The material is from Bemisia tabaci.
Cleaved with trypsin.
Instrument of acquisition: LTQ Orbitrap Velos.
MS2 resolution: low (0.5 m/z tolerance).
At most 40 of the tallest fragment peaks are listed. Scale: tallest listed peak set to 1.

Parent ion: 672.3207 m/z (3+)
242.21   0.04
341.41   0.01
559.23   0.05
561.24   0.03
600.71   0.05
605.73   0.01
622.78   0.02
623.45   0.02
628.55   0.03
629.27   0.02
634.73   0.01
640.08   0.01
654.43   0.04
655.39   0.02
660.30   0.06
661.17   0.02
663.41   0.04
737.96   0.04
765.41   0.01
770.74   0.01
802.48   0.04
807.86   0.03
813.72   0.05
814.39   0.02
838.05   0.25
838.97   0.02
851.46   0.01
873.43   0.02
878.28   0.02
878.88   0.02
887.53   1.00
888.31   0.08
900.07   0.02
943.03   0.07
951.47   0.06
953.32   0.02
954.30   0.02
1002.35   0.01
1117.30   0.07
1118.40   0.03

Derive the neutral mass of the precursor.
With 1.00728 as the proton mass, (m/z − 1.00728) × 3 = 2013.940 Da.

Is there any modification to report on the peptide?
The answer is no.

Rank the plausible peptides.
IQVAETEYKDSFNDDLK
Chance of being right: 90%

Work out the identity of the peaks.
737.96 (y12 2+) | 802.48 (y13 2+) | 838.05 (y14 2+) | 887.53 (y15 2+) | 951.47 (y16 2+)